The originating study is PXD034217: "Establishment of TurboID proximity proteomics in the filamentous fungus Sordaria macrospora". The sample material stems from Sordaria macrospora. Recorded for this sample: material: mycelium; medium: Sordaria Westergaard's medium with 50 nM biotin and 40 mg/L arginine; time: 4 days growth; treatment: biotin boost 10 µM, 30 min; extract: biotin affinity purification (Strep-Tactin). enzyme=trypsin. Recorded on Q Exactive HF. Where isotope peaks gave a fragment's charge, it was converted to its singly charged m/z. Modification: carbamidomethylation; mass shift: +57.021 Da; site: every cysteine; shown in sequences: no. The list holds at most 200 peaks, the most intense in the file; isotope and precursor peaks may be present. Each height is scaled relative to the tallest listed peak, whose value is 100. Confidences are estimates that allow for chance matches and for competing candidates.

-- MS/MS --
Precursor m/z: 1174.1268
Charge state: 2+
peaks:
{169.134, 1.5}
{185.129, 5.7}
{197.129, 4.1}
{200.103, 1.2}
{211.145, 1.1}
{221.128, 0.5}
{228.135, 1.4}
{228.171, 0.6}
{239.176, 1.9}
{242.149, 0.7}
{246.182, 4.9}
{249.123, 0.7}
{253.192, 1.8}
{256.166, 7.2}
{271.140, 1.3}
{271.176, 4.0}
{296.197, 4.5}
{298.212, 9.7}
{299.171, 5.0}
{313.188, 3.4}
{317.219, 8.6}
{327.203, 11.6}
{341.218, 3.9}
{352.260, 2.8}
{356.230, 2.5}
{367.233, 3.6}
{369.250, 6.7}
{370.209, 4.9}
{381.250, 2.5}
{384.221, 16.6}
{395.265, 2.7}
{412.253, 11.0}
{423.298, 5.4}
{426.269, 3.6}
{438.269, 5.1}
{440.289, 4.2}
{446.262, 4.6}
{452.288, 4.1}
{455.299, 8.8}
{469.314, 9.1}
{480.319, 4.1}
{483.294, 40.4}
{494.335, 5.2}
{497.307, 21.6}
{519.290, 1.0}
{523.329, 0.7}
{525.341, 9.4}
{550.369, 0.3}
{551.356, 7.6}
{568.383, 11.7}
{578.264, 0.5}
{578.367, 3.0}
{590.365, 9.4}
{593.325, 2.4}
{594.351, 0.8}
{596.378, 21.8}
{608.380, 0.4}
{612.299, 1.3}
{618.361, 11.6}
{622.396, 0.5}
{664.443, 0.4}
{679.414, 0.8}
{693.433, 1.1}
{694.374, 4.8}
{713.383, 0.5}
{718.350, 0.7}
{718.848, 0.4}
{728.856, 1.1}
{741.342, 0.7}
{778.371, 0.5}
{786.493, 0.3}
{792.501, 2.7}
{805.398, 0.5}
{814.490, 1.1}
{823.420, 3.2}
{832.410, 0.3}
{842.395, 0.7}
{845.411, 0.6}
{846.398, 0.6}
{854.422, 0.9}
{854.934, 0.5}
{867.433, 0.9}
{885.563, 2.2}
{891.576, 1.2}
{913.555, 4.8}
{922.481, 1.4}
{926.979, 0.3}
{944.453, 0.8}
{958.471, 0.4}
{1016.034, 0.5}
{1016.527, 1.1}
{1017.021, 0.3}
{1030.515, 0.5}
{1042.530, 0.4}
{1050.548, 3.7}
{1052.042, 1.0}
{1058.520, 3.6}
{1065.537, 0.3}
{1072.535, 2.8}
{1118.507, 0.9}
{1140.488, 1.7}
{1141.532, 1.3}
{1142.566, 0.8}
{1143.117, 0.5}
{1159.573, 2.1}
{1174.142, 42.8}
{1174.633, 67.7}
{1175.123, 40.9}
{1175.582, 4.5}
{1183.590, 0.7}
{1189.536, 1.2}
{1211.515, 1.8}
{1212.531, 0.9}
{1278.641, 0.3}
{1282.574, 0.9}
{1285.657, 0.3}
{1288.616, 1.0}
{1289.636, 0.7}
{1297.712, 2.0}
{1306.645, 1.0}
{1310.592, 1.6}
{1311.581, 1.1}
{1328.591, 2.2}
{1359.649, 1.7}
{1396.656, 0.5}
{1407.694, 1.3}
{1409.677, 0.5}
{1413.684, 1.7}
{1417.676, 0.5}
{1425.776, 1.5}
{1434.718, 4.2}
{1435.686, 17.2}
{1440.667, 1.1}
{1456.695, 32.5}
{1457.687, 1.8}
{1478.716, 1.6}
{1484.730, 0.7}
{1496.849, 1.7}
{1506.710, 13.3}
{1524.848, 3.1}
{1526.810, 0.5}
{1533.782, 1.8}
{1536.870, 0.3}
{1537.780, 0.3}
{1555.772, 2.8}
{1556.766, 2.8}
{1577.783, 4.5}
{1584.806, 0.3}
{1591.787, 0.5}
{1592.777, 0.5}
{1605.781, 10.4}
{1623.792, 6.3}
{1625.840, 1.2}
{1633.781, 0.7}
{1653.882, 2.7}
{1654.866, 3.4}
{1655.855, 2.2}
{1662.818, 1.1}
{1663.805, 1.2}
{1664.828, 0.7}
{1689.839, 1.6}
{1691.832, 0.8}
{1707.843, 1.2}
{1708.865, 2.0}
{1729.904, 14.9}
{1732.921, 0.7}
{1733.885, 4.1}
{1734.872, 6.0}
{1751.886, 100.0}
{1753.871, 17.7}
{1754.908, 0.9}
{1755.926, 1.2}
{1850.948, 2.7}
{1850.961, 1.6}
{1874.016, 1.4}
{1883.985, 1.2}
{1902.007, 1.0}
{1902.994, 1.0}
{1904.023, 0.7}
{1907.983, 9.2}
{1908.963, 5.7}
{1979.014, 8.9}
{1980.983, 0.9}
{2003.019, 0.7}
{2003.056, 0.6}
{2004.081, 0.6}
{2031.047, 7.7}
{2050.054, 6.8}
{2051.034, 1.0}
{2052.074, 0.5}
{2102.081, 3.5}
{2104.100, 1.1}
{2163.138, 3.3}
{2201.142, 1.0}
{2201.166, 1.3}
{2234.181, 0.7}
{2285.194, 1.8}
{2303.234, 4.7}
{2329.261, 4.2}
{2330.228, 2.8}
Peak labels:
| m/z | ion |
|---|---|
| 1751.89 | y17 |
| 1456.70 | y14 |
| 596.38 | b7 |
| 497.31 | b6 |
| 568.38 | a7 |
| 327.20 | internal-AIAA |
| 298.21 | b3 |
| 1907.98 | y19 |
| 469.31 | a6 |
| 1979.01 | y20 |
| 317.22 | y3 |
| 2031.05 | b21 |
| 256.17 | internal-AIA |
| 2050.05 | y21 |
| 369.25 | b4 |
| 1734.87 | y17-NH3 |
| 185.13 | b2 |
| 299.17 | internal-AAGV |
| 246.18 | y2 |
| 694.37 | y6 |
| 446.26 | y4 |
| 296.20 | internal-VPV |
| 440.29 | b5 |
| 197.13 | internal-VP |
| 1733.89 | y17-H2O |
| 1050.55 | y10 |
| 2102.08 | b22 |
| 313.19 | internal-IAAG |
| 2163.14 | y22 |
| 823.42 | y7 |
| 1524.85 | b17 |
| 578.37 | b7-H2O |
| 1555.77 | y15 |
| 1556.77 | y15 M+1 |
| 792.50 | b9 |
| 395.27 | internal-VPVV |
| 1653.88 | b18 |
| 1850.95 | y18 |
| 593.33 | y5 |
| 1297.71 | b14 |
| 1457.69 | y14 M+1 |
| 1359.65 | y13 |
| 1496.85 | a17 |
| 1425.78 | b16 |
| 169.13 | internal-VP-CO |
| 1874.02 | a20 |
| 922.48 | y8 |
| 228.14 | internal-AGV |
| 1883.99 | b20-H2O |
| 200.10 | internal-AAG |
| 891.58 | b10 |
| 693.43 | b8 |
| 728.86 | y14++ |
| 1016.53 | y21-H2O++ |
| 1902.99 | b20 M+1 |
| 1902.01 | b20 |
| 2201.14 | b23 |
| 867.43 | y17-H2O++ |
| 249.12 | internal-TF |
| 2234.18 | y23 |
| 228.17 | y2-H2O |
| 2003.06 | a21 |
| 221.13 | internal-TF-CO |
| 1017.02 | y21-H2O++ M+1 |
Putative peptide: LAIAAGVPVVPGTEGAVETFEAVK with a sodium ion in place of a proton (+21.982 Da) (unlocalised)
Probability correct: 0.90
Lower-ranked matches: none close
Protein match: Pyruvate carboxylase (SMACR_05967, A0A8S8ZUM7) | Location: 145-168